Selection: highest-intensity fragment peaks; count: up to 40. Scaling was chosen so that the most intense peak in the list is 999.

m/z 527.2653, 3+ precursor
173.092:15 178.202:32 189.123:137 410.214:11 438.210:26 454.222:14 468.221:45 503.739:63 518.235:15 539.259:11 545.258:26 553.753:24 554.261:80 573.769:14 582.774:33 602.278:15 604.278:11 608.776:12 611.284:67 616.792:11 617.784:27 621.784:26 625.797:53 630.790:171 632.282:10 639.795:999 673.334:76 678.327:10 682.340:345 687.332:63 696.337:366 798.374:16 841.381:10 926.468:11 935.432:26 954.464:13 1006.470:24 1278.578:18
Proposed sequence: ATAGHTTGTHATGGGLLG
Certainty: very high
Other contenders: none in contention
PTMs: none
Molecular formula: C65H106N22O24
Calculated monoisotopic mass: 1578.7750 Da
Precursor error: -0.6 ppm
Share of listed intensity explained: 76%
Cleavages seen: 11 of 17
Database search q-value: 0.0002
Protein: Dehydrin (LOC112273317, A9T1S1)
Organism: Physcomitrium patens
Measured neutral mass: 1578.774 Da
Order not fixed by the main ion series: A1-T2, A3-H5, T7-T9, L17-G18
Matched peaks:
173.092 15 b2
178.202 32 n/a
189.123 137 y2
410.214 11 a5
438.210 26 b5
454.222 14 n/a
468.221 45 b10++
503.739 63 b11++
518.235 15 n/a
539.259 11 b6
545.258 26 b12-H2O++
553.753 24 n/a
554.261 80 b12++
573.769 14 b13-H2O++
582.774 33 b13++
602.278 15 b14-H2O++
604.278 11 n/a
608.776 12 n/a
611.284 67 b14++
616.792 11 n/a
617.784 27 n/a
621.784 26 n/a
625.797 53 n/a
630.790 171 b15-H2O++
632.282 10 n/a
639.795 999 b15++
673.334 76 n/a
678.327 10 n/a
682.340 345 n/a
687.332 63 b16-H2O++
696.337 366 b16++
798.374 16 b9
841.381 10 n/a
926.468 11 n/a
935.432 26 b10
954.464 13 n/a
1006.470 24 b11
1278.578 18 b15

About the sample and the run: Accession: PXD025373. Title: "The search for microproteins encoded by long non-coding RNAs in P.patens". Sample from Physcomitrium patens. Sample details: material: gametophore; extract: endogenous peptides. The peptides went into the measurement without being digested by a protease. Fragment spectra were generated by HCD and measured on Q Exactive HF.